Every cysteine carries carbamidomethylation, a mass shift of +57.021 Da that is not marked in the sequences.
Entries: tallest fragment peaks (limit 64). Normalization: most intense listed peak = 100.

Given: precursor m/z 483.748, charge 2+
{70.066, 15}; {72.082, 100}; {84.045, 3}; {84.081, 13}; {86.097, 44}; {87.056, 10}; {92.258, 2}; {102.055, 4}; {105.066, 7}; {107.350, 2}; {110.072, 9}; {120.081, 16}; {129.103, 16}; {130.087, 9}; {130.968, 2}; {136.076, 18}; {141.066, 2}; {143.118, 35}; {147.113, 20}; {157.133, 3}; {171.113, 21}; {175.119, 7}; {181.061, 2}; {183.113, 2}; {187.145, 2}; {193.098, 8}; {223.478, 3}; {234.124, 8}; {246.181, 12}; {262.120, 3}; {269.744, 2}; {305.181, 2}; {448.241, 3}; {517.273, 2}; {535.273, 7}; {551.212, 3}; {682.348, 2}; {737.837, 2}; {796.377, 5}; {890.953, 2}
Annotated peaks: {"y1+ +K": 147.113, "y2+ +V": 246.181, "y4+ +SD": 448.241, "y5+ +S": 535.273, "y6+ +F": 682.348, "y7+ +N": 796.377, "b2+ +VA": 171.113, "y1-H2O+": 129.103, "y1-NH3+": 130.087, "a2+": 143.118, "int. NF-CO": 234.124, "int. NF": 262.120, "imm. V": 72.082, "imm. K-NH3": 84.081, "imm. N": 87.056, "imm. F": 120.081}
Top hit: VANFSSDVK
Assignment confidence: very strong
Alternative assignments: none found
Modifications: none | Elemental formula: C42H67N11O15 | Calculated monoisotopic mass: 965.4818 Da | Intensity explained: 65% | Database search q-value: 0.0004 | Organism: Sordaria macrospora | Order not shown by the fragments: V1-A2, S6-D7

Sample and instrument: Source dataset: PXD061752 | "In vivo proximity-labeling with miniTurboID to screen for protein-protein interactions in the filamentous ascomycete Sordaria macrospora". Sample from Sordaria macrospora. Enzyme: trypsin. The instrument used was Q Exactive HF. Processing: isotope clusters collapsed and converted to charge 1; other peaks left as measured.